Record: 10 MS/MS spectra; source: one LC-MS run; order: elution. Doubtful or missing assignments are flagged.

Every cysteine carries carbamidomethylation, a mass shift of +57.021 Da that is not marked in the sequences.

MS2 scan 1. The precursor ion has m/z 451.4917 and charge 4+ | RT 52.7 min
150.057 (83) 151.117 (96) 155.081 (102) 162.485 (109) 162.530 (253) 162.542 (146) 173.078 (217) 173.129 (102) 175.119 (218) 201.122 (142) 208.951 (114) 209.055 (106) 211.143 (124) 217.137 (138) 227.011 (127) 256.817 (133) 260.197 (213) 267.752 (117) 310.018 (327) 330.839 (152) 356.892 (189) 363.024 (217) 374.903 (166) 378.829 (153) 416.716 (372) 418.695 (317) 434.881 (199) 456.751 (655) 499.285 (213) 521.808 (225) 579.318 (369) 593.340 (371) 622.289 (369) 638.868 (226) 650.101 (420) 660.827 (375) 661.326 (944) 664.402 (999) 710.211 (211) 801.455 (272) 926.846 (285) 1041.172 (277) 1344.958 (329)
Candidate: LKGEAM[Oxidation]DLQHGSLFLK
Reliability: 0.90
Formula: C80H131N21O24S
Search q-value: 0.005
Peak identities:
260.197,y2
664.402,y6
801.455,y7
521.808,y9^2+
579.318,y10^2+
499.285,b5
456.751,y8-NH3^2+

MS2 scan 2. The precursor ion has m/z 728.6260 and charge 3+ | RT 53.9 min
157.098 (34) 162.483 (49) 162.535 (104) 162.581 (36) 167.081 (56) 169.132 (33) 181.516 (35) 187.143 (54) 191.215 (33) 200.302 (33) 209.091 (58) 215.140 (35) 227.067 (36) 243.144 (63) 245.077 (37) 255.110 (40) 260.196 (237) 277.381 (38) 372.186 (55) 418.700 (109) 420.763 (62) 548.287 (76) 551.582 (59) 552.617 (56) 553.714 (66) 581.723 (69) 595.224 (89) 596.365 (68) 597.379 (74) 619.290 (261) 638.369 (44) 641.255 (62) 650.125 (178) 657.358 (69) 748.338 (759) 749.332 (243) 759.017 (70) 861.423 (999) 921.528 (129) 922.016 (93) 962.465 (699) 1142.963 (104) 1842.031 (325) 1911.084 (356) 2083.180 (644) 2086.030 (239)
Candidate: NKES[Phospho]TES[Phospho]ANTTIEDEDIK
Reliability: 0.40
Competing matches: NKEST[Phospho]ES[Phospho]ANTTIEDEDIK (0.20); NKES[Phospho]T[Phospho]ESANTTIEDEDIK (0.15); NKES[Phospho]T[Phospho]ESANTTIEDEDLK (0.15); other (0.10)
Peak identities (top candidate):
260.196,y2
619.290,y5
748.338,y6
861.423,y7
962.465,y8
243.144,b2
372.186,b3
187.143,int TI-CO
215.140,int TI
227.067,int ED-H2O
245.077,int ED

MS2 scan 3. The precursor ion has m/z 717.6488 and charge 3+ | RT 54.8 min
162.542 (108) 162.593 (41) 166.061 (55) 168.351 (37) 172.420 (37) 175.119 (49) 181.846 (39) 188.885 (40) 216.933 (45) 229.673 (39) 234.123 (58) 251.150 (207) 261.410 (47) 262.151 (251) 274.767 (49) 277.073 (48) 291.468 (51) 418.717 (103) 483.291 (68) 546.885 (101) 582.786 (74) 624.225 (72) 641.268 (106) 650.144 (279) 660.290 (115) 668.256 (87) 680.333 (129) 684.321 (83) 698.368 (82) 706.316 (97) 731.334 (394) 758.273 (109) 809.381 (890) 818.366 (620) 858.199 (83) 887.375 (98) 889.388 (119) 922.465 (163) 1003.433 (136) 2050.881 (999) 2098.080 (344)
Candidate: IHVSDQELQNASAS[Phospho]VDDSR
Reliability: 0.98
Formula: C83H136N27O38P
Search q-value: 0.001
Peak identities:
175.119,y1
262.151,y2
758.273,y6
251.150,b2
680.333,b6
809.381,b7
922.465,b8
582.786,b10^2+
660.290,y6-H3PO4
731.334,y7-H3PO4
818.366,y8-H3PO4
1003.433,y10-H3PO4

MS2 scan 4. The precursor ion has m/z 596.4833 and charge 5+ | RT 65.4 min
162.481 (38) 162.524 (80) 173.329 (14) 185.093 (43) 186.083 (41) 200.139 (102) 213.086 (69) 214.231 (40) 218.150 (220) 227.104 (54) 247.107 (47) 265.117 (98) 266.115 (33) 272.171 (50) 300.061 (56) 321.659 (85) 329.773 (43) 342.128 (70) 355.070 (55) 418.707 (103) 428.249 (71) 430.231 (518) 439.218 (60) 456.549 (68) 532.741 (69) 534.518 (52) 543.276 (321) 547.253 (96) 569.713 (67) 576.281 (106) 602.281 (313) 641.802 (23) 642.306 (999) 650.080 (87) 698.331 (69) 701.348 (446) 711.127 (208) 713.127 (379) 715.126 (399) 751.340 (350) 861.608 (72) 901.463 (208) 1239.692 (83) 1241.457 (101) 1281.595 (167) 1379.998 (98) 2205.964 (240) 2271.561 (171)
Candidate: AKIDDPEDTKPEDWDKPENIPDPDAK
Reliability: 0.90
Formula: C129H196N32O49
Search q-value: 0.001
Peak identities:
218.150,y2
430.231,y4
642.306,y6
321.659,y6^2+
547.253,y14^3+
200.139,b2
428.249,b4
543.276,b5
2205.964,b19-H2O
342.128,int DPE

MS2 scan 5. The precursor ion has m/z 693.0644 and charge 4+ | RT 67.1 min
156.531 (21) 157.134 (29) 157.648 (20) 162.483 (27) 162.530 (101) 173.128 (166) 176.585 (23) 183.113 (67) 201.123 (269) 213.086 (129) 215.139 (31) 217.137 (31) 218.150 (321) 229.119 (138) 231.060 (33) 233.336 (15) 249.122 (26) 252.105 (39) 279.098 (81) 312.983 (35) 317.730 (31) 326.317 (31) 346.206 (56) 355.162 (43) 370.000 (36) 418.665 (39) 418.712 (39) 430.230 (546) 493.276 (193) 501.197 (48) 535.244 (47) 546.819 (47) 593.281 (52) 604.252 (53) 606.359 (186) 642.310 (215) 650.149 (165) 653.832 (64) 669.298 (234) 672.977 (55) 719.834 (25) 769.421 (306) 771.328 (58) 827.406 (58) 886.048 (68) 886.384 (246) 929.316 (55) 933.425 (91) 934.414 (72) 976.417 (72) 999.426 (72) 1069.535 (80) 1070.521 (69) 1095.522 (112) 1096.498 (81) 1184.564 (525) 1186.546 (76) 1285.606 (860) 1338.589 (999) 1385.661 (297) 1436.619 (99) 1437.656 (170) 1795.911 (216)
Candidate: IDDESDTKPEDWDKPENIPDPDAK
Reliability: 0.90
Formula: C118H177N29O48
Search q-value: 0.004
Peak identities:
218.150,y2
430.230,y4
642.310,y6
1095.522,y10
933.425,y16^2+
886.048,y23^3+
229.119,b2
886.384,b15^2+
1096.498,y19-H2O^2+
999.426,b17-NH3^2+
201.123,a2
771.328,int PEDWDK
Probable second peptide in the scan: VTDGNEYLFQAK, charge 2, m/z 692.84; its peaks: y3 346.206, y4 493.276, y5 606.359, y6 769.421, y9 1069.535, y10 1184.564, y11 1285.606

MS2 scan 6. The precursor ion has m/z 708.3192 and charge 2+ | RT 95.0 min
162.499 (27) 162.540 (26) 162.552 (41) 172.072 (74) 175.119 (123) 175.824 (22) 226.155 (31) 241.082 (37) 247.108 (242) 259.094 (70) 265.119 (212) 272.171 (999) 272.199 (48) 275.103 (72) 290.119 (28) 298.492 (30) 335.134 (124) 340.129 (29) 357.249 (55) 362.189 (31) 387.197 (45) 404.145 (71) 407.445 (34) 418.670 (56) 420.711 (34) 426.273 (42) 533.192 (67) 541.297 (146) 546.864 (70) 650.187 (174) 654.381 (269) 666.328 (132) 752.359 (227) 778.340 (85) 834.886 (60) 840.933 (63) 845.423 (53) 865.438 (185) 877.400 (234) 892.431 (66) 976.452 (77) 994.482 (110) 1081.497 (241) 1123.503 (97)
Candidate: NGYGFVEFDDPR
Reliability: 0.80
Competing matches: other (0.20)
Peak identities:
175.119,y1
272.171,y2
387.197,y3
778.340,y6
877.400,y7
1081.497,y9
172.072,b2
335.134,b3

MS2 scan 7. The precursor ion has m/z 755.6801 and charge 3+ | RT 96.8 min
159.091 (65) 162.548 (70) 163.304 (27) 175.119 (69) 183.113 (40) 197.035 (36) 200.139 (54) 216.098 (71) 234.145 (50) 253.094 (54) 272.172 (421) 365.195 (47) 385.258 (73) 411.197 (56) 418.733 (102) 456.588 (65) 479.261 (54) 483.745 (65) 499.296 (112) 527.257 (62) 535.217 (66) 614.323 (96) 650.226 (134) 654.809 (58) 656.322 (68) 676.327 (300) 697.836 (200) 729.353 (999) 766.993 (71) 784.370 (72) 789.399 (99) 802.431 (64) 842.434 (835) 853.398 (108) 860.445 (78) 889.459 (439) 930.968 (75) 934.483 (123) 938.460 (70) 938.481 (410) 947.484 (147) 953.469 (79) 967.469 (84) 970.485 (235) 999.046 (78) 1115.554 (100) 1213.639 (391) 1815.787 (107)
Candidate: NLHQSGFS[Phospho]LSGSQIDDNIPR
Reliability: 0.60
Competing matches: NLHQSGFSLS[Phospho]GSQIDDNIPR (0.30)
The fragments leave the site open.
Peak identities (top candidate):
175.119,y1
272.172,y2
385.258,y3
499.296,y4
614.323,y5
729.353,y6
842.434,y7
970.485,y8
365.195,b3
784.370,b7
953.469,y8-NH3
853.398,b8-H3PO4
483.745,b9-H3PO4^2+
527.257,b10-H3PO4^2+
200.139,a2
216.098,int QS

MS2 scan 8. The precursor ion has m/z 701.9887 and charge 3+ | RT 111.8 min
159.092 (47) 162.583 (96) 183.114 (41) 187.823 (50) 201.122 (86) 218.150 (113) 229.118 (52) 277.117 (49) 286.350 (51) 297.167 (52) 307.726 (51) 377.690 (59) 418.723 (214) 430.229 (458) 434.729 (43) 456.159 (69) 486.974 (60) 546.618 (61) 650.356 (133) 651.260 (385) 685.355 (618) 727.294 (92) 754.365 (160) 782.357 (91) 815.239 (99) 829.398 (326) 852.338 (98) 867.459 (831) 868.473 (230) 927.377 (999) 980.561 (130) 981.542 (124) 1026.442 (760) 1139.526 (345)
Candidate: RAS[Phospho]GQAFEVILS[Phospho]PSAPDAK
Reliability: 0.99
Formula: C85H140N24O34P2
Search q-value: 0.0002
Peak identities:
218.150,y2
430.229,y4
685.355,y7
651.260,b6
927.377,b8
1026.442,b9
1139.526,b10
201.122,y2-NH3
754.365,y8-H3PO4
377.690,y8-H3PO4^2+
867.459,y9-H3PO4
297.167,b3-H3PO4
829.398,b8-H3PO4
229.118,int EV
277.117,int FE

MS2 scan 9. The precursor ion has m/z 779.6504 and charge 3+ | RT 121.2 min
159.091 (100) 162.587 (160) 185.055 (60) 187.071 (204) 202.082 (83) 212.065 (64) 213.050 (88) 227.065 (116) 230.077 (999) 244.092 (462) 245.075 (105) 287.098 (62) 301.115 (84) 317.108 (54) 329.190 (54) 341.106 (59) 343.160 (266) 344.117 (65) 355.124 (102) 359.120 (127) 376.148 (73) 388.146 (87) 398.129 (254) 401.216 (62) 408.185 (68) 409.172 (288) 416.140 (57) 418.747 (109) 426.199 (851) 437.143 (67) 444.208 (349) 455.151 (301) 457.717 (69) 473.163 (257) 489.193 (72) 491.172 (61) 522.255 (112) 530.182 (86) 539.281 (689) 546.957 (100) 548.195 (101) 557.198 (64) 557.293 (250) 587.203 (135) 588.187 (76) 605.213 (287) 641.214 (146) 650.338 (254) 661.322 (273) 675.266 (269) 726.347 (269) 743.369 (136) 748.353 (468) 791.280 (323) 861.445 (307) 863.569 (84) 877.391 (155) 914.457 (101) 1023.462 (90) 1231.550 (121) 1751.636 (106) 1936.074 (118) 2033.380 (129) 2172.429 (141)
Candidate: DNLTLWTSDNAADEGEGGDGGEN
Reliability: 0.99
Formula: C93H137N27O44
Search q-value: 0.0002
Peak identities:
376.148,y4
491.172,y5
548.195,y6
605.213,y7
791.280,y9
230.077,b2
343.160,b3
444.208,b4
557.293,b5
743.369,b6
1231.550,b11
244.092,y2-H2O
245.075,y2-NH3
301.115,y3-H2O
359.120,y4-NH3
473.163,y5-H2O
530.182,y6-H2O
587.203,y7-H2O
588.187,y7-NH3
212.065,b2-H2O
213.050,b2-NH3
426.199,b4-H2O
539.281,b5-H2O
726.347,b6-NH3
202.082,a2
187.071,int AD
287.098,int GGDG
317.108,int SDN
388.146,int SDNA
401.216,int TLW
159.091,Imm-W

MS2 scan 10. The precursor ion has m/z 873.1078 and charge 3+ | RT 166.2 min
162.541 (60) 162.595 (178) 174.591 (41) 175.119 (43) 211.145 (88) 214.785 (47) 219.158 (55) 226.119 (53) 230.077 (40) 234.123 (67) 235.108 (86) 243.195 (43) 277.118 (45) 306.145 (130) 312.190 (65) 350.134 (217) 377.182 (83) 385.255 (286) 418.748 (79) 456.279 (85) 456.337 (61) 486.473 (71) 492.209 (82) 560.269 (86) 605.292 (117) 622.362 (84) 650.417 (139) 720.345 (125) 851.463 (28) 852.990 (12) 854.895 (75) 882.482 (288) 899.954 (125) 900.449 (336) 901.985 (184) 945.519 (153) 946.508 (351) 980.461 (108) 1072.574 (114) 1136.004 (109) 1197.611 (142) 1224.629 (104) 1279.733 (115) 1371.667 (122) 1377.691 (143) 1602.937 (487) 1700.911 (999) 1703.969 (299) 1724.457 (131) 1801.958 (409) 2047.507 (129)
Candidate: AAYADLLTPLISKLS[Phospho]PYPAS[Phospho]PLR
Reliability: 0.95
Formula: C115H187N27O38P2
Peak identities:
175.119,y1
385.255,y3
720.345,y6
980.461,y8
899.954,y15^2+
306.145,b3
377.182,b4
492.209,b5
605.292,b6
622.362,y6-H3PO4
882.482,y8-H3PO4
1377.691,y12-H3PO4
1700.911,y15-H3PO4
1801.958,y16-H3PO4
211.145,int PL
235.108,int AY
312.190,int LTP
350.134,int YAD

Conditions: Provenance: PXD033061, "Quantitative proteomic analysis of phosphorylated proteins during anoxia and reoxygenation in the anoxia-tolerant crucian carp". The sample comes from Carassius carassius. Sample details: material: brain; extract: phosphopeptides (TiO2 enrichment). Enzymatic digestion was performed using trypsin. Measured on Q Exactive.